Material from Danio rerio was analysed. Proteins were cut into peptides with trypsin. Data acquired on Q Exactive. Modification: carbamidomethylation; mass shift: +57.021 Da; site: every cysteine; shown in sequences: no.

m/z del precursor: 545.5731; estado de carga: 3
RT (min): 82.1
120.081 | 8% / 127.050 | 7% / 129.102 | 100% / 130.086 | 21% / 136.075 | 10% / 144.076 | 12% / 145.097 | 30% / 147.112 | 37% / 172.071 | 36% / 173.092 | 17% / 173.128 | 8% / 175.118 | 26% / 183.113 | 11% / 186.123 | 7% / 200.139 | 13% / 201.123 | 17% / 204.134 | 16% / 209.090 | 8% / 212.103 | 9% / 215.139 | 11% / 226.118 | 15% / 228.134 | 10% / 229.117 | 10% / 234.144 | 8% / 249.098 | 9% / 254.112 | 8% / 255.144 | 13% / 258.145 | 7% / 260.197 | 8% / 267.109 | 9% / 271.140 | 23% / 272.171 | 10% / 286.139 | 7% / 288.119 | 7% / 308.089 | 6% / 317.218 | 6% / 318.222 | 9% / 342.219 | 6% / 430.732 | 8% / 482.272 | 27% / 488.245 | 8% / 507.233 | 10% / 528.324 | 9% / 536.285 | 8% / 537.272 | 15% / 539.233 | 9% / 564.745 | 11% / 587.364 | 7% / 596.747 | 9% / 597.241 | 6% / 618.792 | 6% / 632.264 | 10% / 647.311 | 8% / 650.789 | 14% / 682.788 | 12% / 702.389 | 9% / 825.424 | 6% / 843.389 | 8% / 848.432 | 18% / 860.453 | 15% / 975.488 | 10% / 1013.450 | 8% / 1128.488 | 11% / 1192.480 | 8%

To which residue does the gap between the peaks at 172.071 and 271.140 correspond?
A gap of 99.069 fits valine (V), residue mass 99.068.

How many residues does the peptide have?
It contains 14 residues.

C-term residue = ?
Lysine (K)

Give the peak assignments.
129.102 y1-H2O, 130.086 y1-NH3, 136.075 imm(Y), 144.076 a2, 147.112 y1, 172.071 b2, 254.112 b3-NH3, 258.145 int GVT, 271.140 b3, 288.119 int TAD, 507.233 y8-CH4SO^2, 539.233 y8^2, 564.745 y9-CH4SO^2, 596.747 y9^2, 632.264 y10^2, 650.789 y11-CH4SO^2, 682.788 y11^2, 843.389 y6, 1128.488 y9-CH4SO, 1192.480 y9

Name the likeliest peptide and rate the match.
1. NGVTADSM[Oxidation]EEM[Oxidation]YKK, 99%